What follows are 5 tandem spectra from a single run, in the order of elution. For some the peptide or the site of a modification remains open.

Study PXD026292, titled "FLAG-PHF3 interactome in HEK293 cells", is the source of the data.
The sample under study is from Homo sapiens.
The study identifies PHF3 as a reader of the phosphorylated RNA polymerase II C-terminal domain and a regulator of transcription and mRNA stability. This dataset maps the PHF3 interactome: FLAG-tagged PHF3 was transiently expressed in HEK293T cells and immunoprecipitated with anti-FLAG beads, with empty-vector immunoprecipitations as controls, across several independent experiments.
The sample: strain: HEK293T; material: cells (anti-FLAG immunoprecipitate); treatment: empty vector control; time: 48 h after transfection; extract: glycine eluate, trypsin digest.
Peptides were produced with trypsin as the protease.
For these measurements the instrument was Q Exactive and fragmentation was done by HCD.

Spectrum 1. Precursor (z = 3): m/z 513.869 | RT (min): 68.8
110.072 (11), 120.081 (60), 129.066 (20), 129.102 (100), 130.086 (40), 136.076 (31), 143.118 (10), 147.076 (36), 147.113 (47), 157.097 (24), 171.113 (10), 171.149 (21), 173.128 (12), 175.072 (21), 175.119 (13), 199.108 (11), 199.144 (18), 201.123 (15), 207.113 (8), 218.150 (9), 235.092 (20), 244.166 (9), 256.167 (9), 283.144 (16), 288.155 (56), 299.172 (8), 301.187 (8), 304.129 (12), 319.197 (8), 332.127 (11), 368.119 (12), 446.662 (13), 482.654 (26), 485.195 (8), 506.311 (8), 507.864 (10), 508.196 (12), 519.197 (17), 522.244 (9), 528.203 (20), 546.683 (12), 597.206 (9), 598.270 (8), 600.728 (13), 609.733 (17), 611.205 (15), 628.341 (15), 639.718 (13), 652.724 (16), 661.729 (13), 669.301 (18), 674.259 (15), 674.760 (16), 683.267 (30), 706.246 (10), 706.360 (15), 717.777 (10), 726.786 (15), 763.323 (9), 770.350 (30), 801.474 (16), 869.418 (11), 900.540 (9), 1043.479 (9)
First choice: SSFYPDGGDQETAK plus a calcium ion in place of two protons (+37.947 Da), site not determined (confidence 90%)
Peaks accounted for: 120.081 [imm. F] | 129.102 [y1-H2O] | 130.086 [y1-NH3] | 136.076 [imm. Y] | 147.076 [a2] | 147.113 [y1] | 175.072 [b2] | 201.123 [y2-NH3] | 218.150 [y2] | 301.187 [y3-H2O] | 304.129 [b3-H2O] | 319.197 [y3] | 507.864 [parent-H2O 3+] | 508.196 [parent-NH3 3+] | 519.197 [y10-H2O 2+] | 528.203 [y10 2+] | 600.728 [y11-H2O 2+] | 609.733 [y11 2+] | 674.259 [y12-H2O 2+] | 674.760 [y12-NH3 2+] | 683.267 [y12 2+] | 717.777 [y13-H2O 2+] | 726.786 [y13 2+]

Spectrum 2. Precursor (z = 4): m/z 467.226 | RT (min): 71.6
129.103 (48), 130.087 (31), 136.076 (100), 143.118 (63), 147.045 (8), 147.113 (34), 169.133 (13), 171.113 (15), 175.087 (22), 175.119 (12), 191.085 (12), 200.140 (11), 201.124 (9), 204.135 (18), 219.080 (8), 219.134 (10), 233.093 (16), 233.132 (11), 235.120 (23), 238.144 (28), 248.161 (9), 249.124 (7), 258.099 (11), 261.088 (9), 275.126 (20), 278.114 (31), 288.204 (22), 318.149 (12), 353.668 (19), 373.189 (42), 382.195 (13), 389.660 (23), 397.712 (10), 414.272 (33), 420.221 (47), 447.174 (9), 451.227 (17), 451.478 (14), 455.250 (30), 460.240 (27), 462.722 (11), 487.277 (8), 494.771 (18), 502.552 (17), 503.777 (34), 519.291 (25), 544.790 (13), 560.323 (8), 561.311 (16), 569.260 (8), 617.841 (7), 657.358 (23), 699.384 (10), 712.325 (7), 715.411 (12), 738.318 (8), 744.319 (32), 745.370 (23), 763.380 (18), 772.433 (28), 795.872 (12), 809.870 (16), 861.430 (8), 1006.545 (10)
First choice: M(ox)APVPLDDSNRPASLTK, carrying a potassium ion in place of a proton (+37.956 Da) at an undetermined site (confidence 40%)
Peaks accounted for: 129.103 [y1-H2O] | 130.087 [y1-NH3] | 147.113 [y1] | 191.085 [a2] | 219.080 [b2] | 248.161 [y2] | 451.227 [parent-CH4SO 4+] | 451.478 [parent-CH4SO 4+ isotope] | 462.722 [parent-H2O 4+] | 487.277 [y9 2+] | 544.790 [y10 2+] | 744.319 [b14-H2O 2+] | 809.870 [b15 2+]

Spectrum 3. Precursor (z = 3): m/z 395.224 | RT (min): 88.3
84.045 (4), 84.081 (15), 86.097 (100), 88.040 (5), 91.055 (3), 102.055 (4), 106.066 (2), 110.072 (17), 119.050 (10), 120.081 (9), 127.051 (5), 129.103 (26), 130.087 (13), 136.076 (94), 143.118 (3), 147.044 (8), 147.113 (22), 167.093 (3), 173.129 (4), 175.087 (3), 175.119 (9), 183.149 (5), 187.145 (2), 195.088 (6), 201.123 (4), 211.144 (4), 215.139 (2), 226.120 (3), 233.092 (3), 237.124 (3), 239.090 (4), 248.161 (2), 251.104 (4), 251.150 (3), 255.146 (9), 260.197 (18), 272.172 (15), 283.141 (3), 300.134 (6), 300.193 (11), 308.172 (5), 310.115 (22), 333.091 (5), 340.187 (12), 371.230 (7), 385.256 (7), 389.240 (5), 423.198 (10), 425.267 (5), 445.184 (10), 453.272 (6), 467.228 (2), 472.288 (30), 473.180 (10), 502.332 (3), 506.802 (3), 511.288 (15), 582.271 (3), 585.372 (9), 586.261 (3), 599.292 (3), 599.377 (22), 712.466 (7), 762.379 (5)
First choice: GNKPW(ox)ISLPR (confidence 70%)
Peaks accounted for: 84.081 [imm. K-NH3] | 86.097 [imm. L/I] | 175.119 [y1] | 255.146 [y2-NH3] | 272.172 [y2] | 283.141 [b3-NH3] | 385.256 [y3] | 472.288 [y4] | 506.802 [y8 2+] | 582.271 [b5-NH3] | 585.372 [y5] | 599.292 [b5]

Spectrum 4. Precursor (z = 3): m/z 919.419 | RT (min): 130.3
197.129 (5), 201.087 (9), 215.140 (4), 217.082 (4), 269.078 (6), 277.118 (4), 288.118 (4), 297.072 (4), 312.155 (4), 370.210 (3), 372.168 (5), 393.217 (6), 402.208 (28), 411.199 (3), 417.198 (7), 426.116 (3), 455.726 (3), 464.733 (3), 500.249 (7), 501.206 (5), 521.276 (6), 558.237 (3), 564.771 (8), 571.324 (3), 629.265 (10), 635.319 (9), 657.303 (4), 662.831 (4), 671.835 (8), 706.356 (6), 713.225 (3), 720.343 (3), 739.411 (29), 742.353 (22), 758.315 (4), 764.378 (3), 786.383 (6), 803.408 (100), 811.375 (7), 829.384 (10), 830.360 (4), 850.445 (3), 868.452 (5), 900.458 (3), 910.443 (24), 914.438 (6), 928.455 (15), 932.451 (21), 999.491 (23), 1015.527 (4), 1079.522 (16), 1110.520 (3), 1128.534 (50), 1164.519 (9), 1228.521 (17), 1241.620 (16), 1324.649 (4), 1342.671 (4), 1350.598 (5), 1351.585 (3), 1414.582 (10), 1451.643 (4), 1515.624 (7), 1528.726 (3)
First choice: AYHEQLSVAEITN(deam)AC(mmts)FEPANQM(ox)VK (confidence 95%)
Calculated monoisotopic mass: 2755.2292 Da
Peaks accounted for: 197.129 [int IT-H2O] | 201.087 [int AE] | 215.140 [int IT] | 217.082 [int TN(deam)] | 269.078 [int C(mmts)F-CO] | 277.118 [int FE] | 288.118 [int TN(deam)A] | 297.072 [int C(mmts)F] | 370.210 [y7-CH4SO 2+] | 372.168 [b3] | 393.217 [y3] | 402.208 [y7 2+] | 411.199 [int PANQ] | 426.116 [int C(mmts)FE] | 455.726 [b8-H2O 2+] | 464.733 [b8 2+] | 500.249 [b9 2+] | 501.206 [b4] | 521.276 [y4] | 558.237 [int PANQM(ox)] | 564.771 [b10 2+] | 571.324 [y5-CH4SO] | 629.265 [b5] | 635.319 [y5] | 657.303 [int PANQM(ox)V] | 662.831 [b12-H2O 2+] | 671.835 [b12 2+] | 706.356 [y6] | 720.343 [b13-H2O 2+] | 739.411 [y7-CH4SO] | 742.353 [b6] | 758.315 [y13 2+] | 786.383 [y7-NH3] | 803.408 [y7] | 811.375 [b7-H2O] | 829.384 [b7] | 830.360 [b15-H2O 2+] | 868.452 [y8-CH4SO] | 900.458 [a8] | 910.443 [b8-H2O] | 914.438 [y8-H2O] | 928.455 [b8] | 932.451 [y8] | 999.491 [b9] | 1015.527 [y9-CH4SO] | 1079.522 [y9] | 1110.520 [b10-H2O] | 1128.534 [b10] | 1164.519 [y10-CH4SO] | 1228.521 [y10] | 1241.620 [b11] | 1324.649 [b12-H2O] | 1342.671 [b12] | 1414.582 [y12] | 1515.624 [y13] | 1528.726 [b14]

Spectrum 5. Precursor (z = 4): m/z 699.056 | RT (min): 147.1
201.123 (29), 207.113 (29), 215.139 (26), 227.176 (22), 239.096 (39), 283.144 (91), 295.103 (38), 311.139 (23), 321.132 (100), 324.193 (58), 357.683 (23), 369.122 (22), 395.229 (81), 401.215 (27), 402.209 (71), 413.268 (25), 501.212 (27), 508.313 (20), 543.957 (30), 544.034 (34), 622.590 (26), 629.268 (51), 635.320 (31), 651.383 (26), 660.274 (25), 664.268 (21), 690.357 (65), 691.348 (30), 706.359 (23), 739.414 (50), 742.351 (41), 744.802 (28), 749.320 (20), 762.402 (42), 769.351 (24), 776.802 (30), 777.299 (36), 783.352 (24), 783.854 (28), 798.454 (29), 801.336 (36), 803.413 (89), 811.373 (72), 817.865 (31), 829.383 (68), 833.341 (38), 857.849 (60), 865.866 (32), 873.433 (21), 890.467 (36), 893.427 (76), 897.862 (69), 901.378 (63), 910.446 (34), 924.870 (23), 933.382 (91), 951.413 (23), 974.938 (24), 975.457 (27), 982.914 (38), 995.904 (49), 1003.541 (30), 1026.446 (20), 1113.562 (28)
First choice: no confident match